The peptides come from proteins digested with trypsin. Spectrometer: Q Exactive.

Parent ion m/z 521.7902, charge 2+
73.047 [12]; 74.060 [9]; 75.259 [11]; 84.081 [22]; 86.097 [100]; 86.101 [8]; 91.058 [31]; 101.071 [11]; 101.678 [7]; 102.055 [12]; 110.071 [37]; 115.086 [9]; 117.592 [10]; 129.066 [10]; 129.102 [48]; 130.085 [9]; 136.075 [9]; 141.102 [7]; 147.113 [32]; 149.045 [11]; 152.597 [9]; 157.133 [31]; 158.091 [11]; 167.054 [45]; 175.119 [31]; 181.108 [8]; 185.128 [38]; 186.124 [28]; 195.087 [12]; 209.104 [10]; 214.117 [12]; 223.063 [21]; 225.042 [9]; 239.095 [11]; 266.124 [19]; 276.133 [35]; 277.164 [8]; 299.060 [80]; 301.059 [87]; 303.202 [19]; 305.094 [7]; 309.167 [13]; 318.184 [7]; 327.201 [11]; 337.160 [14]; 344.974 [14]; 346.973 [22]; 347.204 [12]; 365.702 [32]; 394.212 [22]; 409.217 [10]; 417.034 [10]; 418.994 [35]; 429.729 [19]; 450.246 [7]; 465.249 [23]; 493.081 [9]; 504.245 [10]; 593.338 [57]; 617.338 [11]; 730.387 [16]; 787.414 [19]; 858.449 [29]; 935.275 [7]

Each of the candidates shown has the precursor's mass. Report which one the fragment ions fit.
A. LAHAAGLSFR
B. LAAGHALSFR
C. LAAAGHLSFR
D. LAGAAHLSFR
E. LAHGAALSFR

LAAGHALSFR (B). Matches among the b and y ions: 6 for A, 12 for B, 9 for C, 8 for D and 8 for E.

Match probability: 99%
Annotation: {"Imm-L/I": 86.097, "y5": 593.338, "b2": 185.128, "Imm-H": 110.071, "y6^2+": 365.702, "a2": 157.133, "y1": 175.119, "y8": 858.449, "y9^2+": 465.249, "y7^2+": 394.212, "y7": 787.414, "int. AGH": 266.124, "y8^2+": 429.729, "y6": 730.387, "int. AAGH": 337.160, "y1-17": 158.091, "y3": 409.217, "b5": 450.246}